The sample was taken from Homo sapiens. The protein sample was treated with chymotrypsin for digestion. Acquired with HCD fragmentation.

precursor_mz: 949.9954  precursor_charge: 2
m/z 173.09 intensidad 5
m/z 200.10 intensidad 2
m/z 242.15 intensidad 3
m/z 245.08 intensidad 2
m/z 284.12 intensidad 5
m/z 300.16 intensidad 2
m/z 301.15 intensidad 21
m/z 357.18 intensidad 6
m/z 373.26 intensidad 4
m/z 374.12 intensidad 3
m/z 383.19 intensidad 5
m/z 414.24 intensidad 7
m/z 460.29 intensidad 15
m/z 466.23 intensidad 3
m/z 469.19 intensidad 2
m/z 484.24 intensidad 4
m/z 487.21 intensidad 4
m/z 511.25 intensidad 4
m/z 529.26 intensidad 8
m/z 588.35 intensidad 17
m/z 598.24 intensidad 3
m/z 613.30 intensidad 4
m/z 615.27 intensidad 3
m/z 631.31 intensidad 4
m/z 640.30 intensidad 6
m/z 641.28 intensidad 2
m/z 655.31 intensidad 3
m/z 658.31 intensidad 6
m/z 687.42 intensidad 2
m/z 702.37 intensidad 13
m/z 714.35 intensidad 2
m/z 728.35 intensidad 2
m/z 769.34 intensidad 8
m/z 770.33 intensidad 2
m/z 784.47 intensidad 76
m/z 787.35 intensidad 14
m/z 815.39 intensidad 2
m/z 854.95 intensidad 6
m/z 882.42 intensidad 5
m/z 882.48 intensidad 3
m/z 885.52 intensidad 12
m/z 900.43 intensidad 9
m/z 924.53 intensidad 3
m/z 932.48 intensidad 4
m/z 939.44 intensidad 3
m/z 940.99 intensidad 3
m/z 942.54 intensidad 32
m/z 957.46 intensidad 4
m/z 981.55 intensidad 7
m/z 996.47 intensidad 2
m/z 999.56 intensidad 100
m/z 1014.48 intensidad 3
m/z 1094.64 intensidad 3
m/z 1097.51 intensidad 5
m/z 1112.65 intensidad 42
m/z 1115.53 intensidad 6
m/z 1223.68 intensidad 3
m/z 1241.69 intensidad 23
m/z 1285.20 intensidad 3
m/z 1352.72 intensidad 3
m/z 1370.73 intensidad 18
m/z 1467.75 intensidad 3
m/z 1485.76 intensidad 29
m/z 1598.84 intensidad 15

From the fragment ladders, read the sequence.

The precursor's neutral mass is 1897.976 Da, given m/z 949.9954 and charge 2+.

Series: y; read from: C-terminus; start: water plus a proton (19.018):
y ion 373.26: +354.24 = residues left unassigned
y ion 460.29: +87.03 = S
y ion 588.35: +128.06 = Q
y ion 687.42: +99.07 = V
y ion 784.47: +97.05 = P
y ion 885.52: +101.05 = T
y ion 942.54: +57.02 = G
y ion 999.56: +57.02 = G
y ion 1112.65: +113.09 = L/I
y ion 1241.69: +129.04 = E
y ion 1370.73: +129.04 = E
y ion 1485.76: +115.03 = D
y ion 1598.84: +113.08 = L/I
Taking the last y ion from MH+ leaves 300.14 = residues left unassigned

With a proton (1.007) as the starting point, the b ladder from the N-terminus reads:
b2 173.09: +172.08 = possibly A + T (order not shown)
b3 301.15: +128.06 = Q
b4 414.24: +113.09 = L/I
b5 529.26: +115.02 = D
b6 658.31: +129.05 = E
b7 787.35: +129.04 = E
b8 900.43: +113.08 = L/I
b9 957.46: +57.03 = G
b10 1014.48: +57.02 = G
b11 1115.53: +101.05 = T

Putting the steps together: [172.08]QLDEELGGTPVQS[354.24]. This is not a full sequence. Mass does not tell L from I, so L stands for either.

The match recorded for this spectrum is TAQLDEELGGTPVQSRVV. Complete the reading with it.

172.08: TA, 172.085 by calculation
354.24: RVV, 354.238 by calculation
The peptide's calculated mass is 1897.975 Da.

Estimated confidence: near certain
Fragment annotation:
173.09 b(2)
200.10 internal AQ
242.15 internal QL
245.08 internal DE
284.12 b(3)-NH3
300.16 internal ELG
301.15 b(3)
357.18 internal QLD
373.26 y(3)
374.12 internal DEE
414.24 b(4)
460.29 y(4)
487.21 internal LDEE
511.25 b(5)-H2O
529.26 b(5)
588.35 y(5)
640.30 b(6)-H2O
641.28 b(6)-NH3
658.31 b(6)
687.42 y(6)
769.34 b(7)-H2O
784.47 y(7)
787.35 b(7)
854.95 y(16)-H2O^2
882.42 b(8)-H2O
885.52 y(8)
900.43 b(8)
924.53 y(9)-H2O
939.44 b(9)-H2O
940.99 precursor-H2O^2
942.54 y(9)
957.46 b(9)
981.55 y(10)-H2O
996.47 b(10)-H2O
999.56 y(10)
1014.48 b(10)
1094.64 y(11)-H2O
1097.51 b(11)-H2O
1112.65 y(11)
1115.53 b(11)
1223.68 y(12)-H2O
1241.69 y(12)
1352.72 y(13)-H2O
1370.73 y(13)
1467.75 y(14)-H2O
1485.76 y(14)
1598.84 y(15)